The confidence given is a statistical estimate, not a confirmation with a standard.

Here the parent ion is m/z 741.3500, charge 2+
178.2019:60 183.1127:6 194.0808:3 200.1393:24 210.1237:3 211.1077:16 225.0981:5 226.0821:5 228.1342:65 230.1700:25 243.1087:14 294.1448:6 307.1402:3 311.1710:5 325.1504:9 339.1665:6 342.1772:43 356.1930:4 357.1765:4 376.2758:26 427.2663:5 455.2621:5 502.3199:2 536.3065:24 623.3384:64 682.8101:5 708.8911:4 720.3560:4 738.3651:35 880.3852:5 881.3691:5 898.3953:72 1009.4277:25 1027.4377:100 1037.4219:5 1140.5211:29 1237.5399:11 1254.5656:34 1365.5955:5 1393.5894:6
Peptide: VQNIEC[+57.0215]DSC[+57.0215]K[+229.1629]
Est. probability: 0.99
Elemental formula: C56[13C]4H101N16[15N]O22S2
Calculated mass: 1480.6853 Da
Error: +0.1 ppm
Explained intensity: 86%
Bonds covered: 8 of 9
From protein: Protein FAM185A (Fam185a, Q7TPD2)
Species: Mus musculus
Precursor neutral mass: 1480.685 Da
Peak labels:
m/z 200.1393: a2
m/z 210.1237: b2-H2O
m/z 211.1077: b2-NH3
m/z 228.1342: b2
m/z 230.1700: tag ion
m/z 243.1087: internal QN
m/z 325.1504: b3-NH3
m/z 339.1665: internal NIE-H2O
m/z 342.1772: b3
m/z 356.1930: internal QNI
m/z 357.1765: internal NIE
m/z 376.2758: y1
m/z 427.2663: a4
m/z 455.2621: b4
m/z 536.3065: y2
m/z 623.3384: y3
m/z 682.8101: y9-H2O++
m/z 720.3560: y4-H2O
m/z 738.3651: y4
m/z 880.3852: y5-H2O
m/z 881.3691: y5-NH3
m/z 898.3953: y5
m/z 1009.4277: y6-H2O
m/z 1027.4377: y6
m/z 1140.5211: y7
m/z 1237.5399: y8-NH3
m/z 1254.5656: y8
m/z 1365.5955: y9-NH3

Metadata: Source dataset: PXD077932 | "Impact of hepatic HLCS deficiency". Sampled organism(s): Mus musculus. Conditions of this sample: run type: fraction series; material: liver; genotype: Hlcs floxed; time: 24 h fasted; tmt mix: eGFP-injected control and iCre-injected Hlcs liver knockout; fraction: 14. The peptides result from digestion with trypsin. How were the spectra acquired? On Orbitrap Fusion Lumos, using HCD.